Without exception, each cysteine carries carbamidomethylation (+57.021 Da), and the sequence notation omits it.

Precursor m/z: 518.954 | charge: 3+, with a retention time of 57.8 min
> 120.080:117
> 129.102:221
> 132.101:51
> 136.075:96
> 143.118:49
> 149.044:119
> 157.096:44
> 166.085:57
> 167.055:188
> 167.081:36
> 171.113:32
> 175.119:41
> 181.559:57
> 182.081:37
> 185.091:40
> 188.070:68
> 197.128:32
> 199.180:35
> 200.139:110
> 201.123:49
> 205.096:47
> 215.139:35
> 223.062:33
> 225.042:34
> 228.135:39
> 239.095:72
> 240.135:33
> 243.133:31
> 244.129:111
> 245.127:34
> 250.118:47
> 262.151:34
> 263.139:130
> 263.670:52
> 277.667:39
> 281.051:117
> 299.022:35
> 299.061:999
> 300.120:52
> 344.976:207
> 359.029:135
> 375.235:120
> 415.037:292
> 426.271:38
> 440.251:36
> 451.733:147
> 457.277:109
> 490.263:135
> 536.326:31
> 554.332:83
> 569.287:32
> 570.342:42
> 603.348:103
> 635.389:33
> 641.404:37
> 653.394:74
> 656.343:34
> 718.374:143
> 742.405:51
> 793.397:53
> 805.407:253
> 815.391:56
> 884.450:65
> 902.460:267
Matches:
#1 NLKTPVPSDIDISR (99%)
Mods: none | Intensity explained: 33% | Bonds covered: 11 of 13 | Protein: C-1-tetrahydrofolate synthase, cytoplasmic (MTHFD1, P11586) | Protein positions: 311-324 | Measured neutral mass: 1553.840 Da | Specificity: one end was not made by the enzyme
Matched peaks:
175.12	y1+
200.14	a2+
228.14	b2+
245.13	y2-NH3+
262.15	y2+
277.67	b5++
300.12	internal-PSD
375.24	y3+
426.27	internal-KTPV
440.25	b4-NH3+
451.73	y8++
457.28	b4+
490.26	y4+
536.33	b5-H2O+
554.33	b5+
603.35	y5+
635.39	b6-H2O+
653.39	b6+
718.37	y6+
805.41	y7+
884.45	y8-H2O+
902.46	y8+

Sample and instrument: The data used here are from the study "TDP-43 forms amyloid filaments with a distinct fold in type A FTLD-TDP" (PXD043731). Source organism: Homo sapiens. Protease: chymotrypsin. MS/MS on Orbitrap Eclipse, fragmentation by HCD.